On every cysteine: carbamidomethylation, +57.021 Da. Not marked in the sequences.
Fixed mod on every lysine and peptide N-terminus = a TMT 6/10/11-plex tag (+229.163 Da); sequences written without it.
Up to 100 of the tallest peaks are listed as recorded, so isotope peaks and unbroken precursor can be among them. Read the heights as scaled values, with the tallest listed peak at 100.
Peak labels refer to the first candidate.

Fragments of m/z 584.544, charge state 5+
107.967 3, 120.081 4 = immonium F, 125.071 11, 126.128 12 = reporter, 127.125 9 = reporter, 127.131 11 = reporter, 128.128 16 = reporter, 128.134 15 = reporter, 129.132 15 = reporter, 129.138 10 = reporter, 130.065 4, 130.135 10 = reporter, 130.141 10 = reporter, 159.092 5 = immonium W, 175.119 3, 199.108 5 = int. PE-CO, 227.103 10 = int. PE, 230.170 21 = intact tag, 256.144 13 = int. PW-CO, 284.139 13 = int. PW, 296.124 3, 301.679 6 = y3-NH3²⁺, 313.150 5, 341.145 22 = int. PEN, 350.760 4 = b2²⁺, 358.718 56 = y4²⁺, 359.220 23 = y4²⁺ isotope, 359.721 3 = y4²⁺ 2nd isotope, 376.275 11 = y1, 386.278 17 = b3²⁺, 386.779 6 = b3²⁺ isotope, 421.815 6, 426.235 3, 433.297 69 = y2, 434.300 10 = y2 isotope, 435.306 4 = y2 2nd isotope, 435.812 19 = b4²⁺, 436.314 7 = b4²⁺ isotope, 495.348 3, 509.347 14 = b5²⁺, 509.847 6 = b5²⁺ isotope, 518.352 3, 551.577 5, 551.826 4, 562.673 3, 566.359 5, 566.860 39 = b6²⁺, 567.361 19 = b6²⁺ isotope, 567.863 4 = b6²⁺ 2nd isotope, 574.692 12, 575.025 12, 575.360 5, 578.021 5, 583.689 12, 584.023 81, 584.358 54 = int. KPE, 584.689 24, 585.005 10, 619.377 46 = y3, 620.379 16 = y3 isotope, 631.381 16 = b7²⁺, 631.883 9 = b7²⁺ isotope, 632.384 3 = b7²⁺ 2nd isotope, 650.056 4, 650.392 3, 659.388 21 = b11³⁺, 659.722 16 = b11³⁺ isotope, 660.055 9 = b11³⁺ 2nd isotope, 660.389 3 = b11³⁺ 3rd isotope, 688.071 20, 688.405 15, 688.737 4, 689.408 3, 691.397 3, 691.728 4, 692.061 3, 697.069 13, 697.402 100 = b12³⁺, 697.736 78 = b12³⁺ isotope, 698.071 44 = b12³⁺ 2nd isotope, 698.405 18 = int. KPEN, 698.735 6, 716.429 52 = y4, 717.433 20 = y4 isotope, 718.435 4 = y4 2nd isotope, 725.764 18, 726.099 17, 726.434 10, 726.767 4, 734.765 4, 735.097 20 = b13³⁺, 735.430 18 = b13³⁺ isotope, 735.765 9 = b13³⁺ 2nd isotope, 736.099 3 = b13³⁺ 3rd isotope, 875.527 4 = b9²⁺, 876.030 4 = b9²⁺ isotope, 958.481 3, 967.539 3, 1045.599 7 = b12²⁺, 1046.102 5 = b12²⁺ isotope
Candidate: KIAVFN[Deamidated]EMKPENIPWGK - 99%
Mods: deamidation on N6; Molecular formula: C125[13C]16H224N26[15N]4O33S; Explained intensity: 75%; Cleavages seen: 13 of 16; Source protein: Glyceraldehyde-3-phosphate dehydrogenase (D7RF64)

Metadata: The biological material was derived from Eriocheir sinensis. Experimental condition: material: androgenic gland. Digested with trypsin. Data were collected with HCD fragmentation on Q Exactive HF.